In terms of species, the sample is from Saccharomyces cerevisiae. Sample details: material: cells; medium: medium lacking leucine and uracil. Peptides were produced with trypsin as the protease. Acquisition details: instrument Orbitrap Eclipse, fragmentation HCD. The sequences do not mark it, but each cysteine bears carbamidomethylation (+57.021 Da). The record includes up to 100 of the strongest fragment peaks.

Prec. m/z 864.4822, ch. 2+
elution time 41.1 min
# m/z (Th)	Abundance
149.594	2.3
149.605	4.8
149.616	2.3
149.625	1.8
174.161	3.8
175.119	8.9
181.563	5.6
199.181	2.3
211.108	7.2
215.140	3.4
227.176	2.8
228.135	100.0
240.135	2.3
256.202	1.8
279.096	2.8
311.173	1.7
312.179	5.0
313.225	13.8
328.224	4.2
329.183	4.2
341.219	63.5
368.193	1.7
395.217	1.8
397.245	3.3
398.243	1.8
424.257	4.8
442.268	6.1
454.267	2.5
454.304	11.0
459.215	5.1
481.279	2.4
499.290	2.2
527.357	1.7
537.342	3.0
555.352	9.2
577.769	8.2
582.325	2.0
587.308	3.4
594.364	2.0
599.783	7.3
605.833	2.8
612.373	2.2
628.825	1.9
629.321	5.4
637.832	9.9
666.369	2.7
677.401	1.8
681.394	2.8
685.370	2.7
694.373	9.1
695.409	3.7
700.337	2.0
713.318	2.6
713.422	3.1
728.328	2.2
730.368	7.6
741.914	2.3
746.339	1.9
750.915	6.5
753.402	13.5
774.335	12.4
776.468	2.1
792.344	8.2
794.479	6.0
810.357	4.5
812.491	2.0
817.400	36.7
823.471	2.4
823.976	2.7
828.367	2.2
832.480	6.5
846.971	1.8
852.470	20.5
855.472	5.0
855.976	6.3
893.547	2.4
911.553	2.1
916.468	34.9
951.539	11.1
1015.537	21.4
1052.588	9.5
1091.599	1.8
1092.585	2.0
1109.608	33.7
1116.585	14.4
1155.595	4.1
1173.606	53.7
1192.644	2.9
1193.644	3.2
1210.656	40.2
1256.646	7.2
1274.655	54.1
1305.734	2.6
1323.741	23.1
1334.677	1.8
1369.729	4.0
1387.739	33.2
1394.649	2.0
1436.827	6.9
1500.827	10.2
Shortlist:
- GK(ac)ILTGTVVSTK(ac)M(ox)HR (good, 90%)
Formula: C74H130N22O23S | Intensity explained: 85% | Backbone bonds with an ion: 13 of 14 | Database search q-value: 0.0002 | Species: Saccharomyces cerevisiae | Observed mass: 1726.950 Da | Order not shown by the fragments: G1-K2
Interpreted peaks:
y1 175.119
internal-IL-CO 199.181
b2-NH3 211.108
internal-LT 215.140
internal-IL 227.176
b2 228.135
y2 312.179
a3 313.225
internal-ILT 328.224
b3 341.219
y3-CH4SO 395.217
b4 454.304
y3 459.215
a5 527.357
b5-H2O 537.342
b5 555.352
y10++ 587.308
b6-H2O 594.364
y11-CH4SO++ 605.833
b6 612.373
y11-H2O++ 628.825
y4 629.321
y11++ 637.832
y5-CH4SO 666.369
y12-H2O++ 685.370
y12++ 694.373
b7-H2O 695.409
b7 713.422
y5 730.368
y13-H2O++ 741.914
y13++ 750.915
y6-CH4SO 753.402
b8-H2O 794.479
b8 812.491
y6 817.400
precursor-CH4SO++ 832.480
y7-CH4SO 852.470
precursor-H2O++ 855.472
precursor-H2O++ iso1 855.976
b9-H2O 893.547
b9 911.553
y7 916.468
y8-CH4SO 951.539
y8 1015.537
y9-CH4SO 1052.588
y10-CH4SO 1109.608
y9 1116.585
y10-H2O 1155.595
y10 1173.606
y11-CH4SO 1210.656
y11-H2O 1256.646
y11 1274.655
y12-CH4SO 1323.741
y12-H2O 1369.729
y12 1387.739
y13-CH4SO 1436.827
y13 1500.827